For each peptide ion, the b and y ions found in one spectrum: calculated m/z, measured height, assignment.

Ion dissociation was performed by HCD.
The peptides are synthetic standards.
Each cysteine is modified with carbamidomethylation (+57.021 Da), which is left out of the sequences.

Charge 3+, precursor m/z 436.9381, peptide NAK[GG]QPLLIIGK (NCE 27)
879.5047 (4) b7
766.4206 (7) b6
753.5233 (38) y7
656.4705 (13) y6
653.3365 (5) b5
562.3635 (8) y9^2+
556.2838 (22) b4
553.3400 (3) b9^2+
543.3865 (100) y5
440.2560 (2) b7^2+
430.3024 (54) y4
428.2252 (16) b3
383.7140 (6) b6^2+
377.2653 (35) y7^2+
327.1719 (5) b5^2+
317.2183 (60) y3
278.6455 (8) b4^2+
272.1969 (3) y5^2+
215.6548 (3) y4^2+
214.6162 (3) b3^2+
204.1343 (44) y2
186.0873 (15) b2
159.1128 (4) y3^2+
147.1128 (16) y1

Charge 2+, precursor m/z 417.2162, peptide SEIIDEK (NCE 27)
746.3931 (6) y6
617.3505 (100) y5
504.2664 (46) y4
443.2500 (2) b4
391.1823 (33) y3
330.1660 (9) b3
309.1789 (4) y5^2+
276.1554 (33) y2
217.0819 (68) b2
147.1128 (9) y1

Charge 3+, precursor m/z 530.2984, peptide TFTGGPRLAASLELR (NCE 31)
759.4359 (1) y7
744.4201 (7) y14^2+
688.3988 (3) y6
670.8859 (100) y13^2+
620.3621 (22) y12^2+
617.3617 (2) y5
591.8513 (4) y11^2+
563.3406 (2) y10^2+
530.3297 (2) y4
417.2456 (2) y3
288.2030 (8) y2
249.1234 (8) b2
175.1190 (2) y1

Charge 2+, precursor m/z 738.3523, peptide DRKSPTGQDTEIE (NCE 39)
1215.5601 (59) b11
1086.5175 (14) b10
985.4697 (92) b9
870.4428 (62) b8
742.3842 (30) b7
685.3628 (29) b6
664.8257 (9) b12^2+
608.2836 (46) b11^2+
543.7623 (34) b10^2+
493.2385 (81) b9^2+
491.2348 (3) y4
487.2623 (54) b4
435.7250 (39) b8^2+
400.2303 (39) b3
371.6957 (12) b7^2+
343.1850 (6) b6^2+
272.1353 (34) b2
261.1445 (82) y2
148.0604 (100) y1

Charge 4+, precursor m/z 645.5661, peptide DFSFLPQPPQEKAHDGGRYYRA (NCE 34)
985.4850 (11) y17^2+
936.9586 (2) y16^2+
872.9293 (65) y15^2+
842.4268 (6) y7
824.4030 (16) y14^2+
775.8766 (3) y13^2+
743.3723 (1) b13^2+
711.8473 (3) y12^2+
695.0204 (5) y18^3+
657.3257 (16) y17^3+
647.3260 (6) y11^2+
610.2871 (5) b5
583.2785 (14) y10^2+
582.2886 (100) y15^3+
572.2827 (2) y4
549.9377 (16) y14^3+
547.7599 (2) y9^2+
497.2031 (2) b4
421.7170 (24) y7^2+
350.1347 (14) b3
263.1026 (22) b2

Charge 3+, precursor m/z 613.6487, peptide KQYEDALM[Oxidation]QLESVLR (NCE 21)
1123.5088 (14) b9
995.4503 (17) b8
991.5241 (10) y8
848.4149 (49) b7
844.4887 (46) y7
832.9136 (2) b14^2+
735.3308 (23) b6
726.8374 (5) b12^2+
716.4301 (40) y6
683.3214 (16) b11^2+
664.2937 (2) b5
645.8397 (2) y11^2+
618.8001 (44) b10^2+
603.3461 (100) y5
562.2581 (42) b9^2+
552.8077 (7) y9^2+
549.2667 (2) b4
498.2288 (46) b8^2+
496.2657 (37) y8^2+
474.3035 (32) y4
424.7111 (11) b7^2+
422.7480 (11) y7^2+
420.2242 (2) b3
387.2714 (7) y3
358.7187 (5) y6^2+
288.2030 (9) y2
175.1190 (7) y1

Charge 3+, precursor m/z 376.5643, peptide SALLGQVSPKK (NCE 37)
856.5251 (13) y8
743.4410 (62) y7
686.4196 (4) y6
669.3930 (11) b7
558.3610 (26) y5
459.2926 (64) y4
442.2660 (4) b5
372.2605 (100) y3
275.2078 (30) y2
272.1605 (18) b3
230.1499 (2) y4^2+
159.0764 (49) b2
147.1128 (38) y1

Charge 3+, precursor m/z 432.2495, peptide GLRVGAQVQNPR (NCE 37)
781.4679 (5) b8
741.4002 (3) y6
682.3995 (67) b7
619.3598 (1) y11^2+
613.3416 (50) y5
562.8178 (4) y10^2+
554.3409 (57) b6
514.2732 (100) y4
512.2883 (7) b10^2+
483.3038 (24) b5
455.2669 (7) b9^2+
426.2823 (7) b4
386.2146 (42) y3
341.7034 (2) b7^2+
327.2139 (23) b3
277.6741 (7) b6^2+
272.1717 (55) y2
175.1190 (30) y1
171.1128 (5) b2
136.5895 (1) y2^2+

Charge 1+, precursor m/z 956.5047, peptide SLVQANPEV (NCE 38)
613.3304 (1) b6
499.2875 (15) b5
458.2245 (5) y4
428.2504 (9) b4
344.1816 (70) y3
300.1918 (34) b3
247.1288 (7) y2
201.1234 (100) b2
118.0863 (1) y1

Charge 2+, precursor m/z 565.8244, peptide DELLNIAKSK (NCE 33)
984.5360 (2) b9
886.5720 (25) y8
773.4880 (55) y7
769.4091 (1) b7
698.3719 (4) b6
660.4039 (63) y6
585.2878 (5) b5
546.3610 (15) y5
508.3109 (6) y9^2+
471.2449 (7) b4
443.7896 (20) y8^2+
433.2769 (24) y4
387.2476 (4) y7^2+
362.2398 (13) y3
358.1609 (48) b3
245.0768 (100) b2
234.1448 (16) y2
147.1128 (4) y1

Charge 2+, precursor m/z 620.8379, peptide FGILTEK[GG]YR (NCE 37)
1093.6000 (17) y8
1036.5786 (8) y7
923.4945 (83) y6
810.4105 (100) y5
709.3628 (33) y4
580.3202 (21) y3
405.7089 (2) y5^2+
338.1823 (8) y2
318.1812 (17) b3
205.0972 (23) b2
175.1190 (14) y1